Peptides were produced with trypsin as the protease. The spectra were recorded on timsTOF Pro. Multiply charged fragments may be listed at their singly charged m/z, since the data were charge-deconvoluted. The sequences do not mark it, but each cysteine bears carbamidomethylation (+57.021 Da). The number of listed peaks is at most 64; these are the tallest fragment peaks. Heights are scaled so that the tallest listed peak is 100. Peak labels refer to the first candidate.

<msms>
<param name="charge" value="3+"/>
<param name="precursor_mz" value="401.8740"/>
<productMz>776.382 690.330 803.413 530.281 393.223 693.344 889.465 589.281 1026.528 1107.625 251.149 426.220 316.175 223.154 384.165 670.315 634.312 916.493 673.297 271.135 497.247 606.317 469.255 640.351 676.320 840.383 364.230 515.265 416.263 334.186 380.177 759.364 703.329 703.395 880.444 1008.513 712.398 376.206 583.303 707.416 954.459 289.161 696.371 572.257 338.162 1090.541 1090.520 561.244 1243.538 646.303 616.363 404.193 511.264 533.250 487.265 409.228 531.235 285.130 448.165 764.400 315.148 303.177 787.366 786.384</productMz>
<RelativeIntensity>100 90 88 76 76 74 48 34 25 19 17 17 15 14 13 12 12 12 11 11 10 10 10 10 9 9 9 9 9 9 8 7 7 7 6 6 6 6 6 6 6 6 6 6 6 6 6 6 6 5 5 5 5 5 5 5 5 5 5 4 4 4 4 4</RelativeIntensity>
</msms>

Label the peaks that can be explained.
a2 at 223.154 | b2 at 251.149 | b3 at 364.230 | y3 at 393.223 | internal M(+15.99)YH at 448.165 | b4 at 511.264 | y4 at 530.281 | internal HLM(+15.99)Y at 561.244 | y5-NH3 at 676.320 | y5 at 693.344 | y6-CH4SO at 776.382 | y6 at 840.383 | y7-CH4SO at 889.465 | y8-CH4SO at 1026.528 | y8 at 1090.520

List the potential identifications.
IHLM(+15.99)YHFAR
Chance of being right: 0.99
Alternative assignments: none

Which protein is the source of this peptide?
HAUS augmin-like complex, subunit 6 (Haus6, Q6NV99), residues 125 to 133 (not unique: other genes encoding it, 1).